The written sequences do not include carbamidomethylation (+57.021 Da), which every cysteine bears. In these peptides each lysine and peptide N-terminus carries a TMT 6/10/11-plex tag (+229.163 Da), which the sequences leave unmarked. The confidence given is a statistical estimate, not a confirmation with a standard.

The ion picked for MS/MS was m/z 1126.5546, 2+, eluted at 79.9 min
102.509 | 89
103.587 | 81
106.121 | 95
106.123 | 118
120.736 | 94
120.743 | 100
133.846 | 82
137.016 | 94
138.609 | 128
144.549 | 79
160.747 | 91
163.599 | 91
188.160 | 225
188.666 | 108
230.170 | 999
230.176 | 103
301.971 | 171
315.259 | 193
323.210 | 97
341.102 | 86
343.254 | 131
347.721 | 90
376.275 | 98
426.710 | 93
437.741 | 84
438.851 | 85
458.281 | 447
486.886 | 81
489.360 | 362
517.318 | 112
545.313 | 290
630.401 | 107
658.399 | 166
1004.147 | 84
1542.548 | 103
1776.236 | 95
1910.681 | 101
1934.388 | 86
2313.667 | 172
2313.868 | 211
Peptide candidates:
- IDSLMDNEEDAGEDLK [strong, 90%]
Modified residues: only the fixed ones; Chemical formula: C88[13C]8H156N20[15N]2O37S; Calculated monoisotopic mass: 2251.0932 Da; Bonds covered: 6 of 15; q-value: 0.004; Species: Drosophila melanogaster; Neutral mass: 2251.095 Da; Order taken from the database: M5-D14
Peak labels: {"230.170": "tag ion", "315.259": "a1", "343.254": "b1", "376.275": "y1", "458.281": "b2", "489.360": "y2", "517.318": "a3", "545.313": "b3", "630.401": "a4", "658.399": "b4"}

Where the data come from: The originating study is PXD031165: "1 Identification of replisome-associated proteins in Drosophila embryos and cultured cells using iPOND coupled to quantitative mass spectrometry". Sample source (organism): Drosophila melanogaster. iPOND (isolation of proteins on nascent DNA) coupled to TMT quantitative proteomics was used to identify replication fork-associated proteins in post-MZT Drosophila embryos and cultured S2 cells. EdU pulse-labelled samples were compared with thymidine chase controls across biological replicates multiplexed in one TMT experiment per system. The peptides come from proteins digested with trypsin. The data were collected using HCD fragmentation.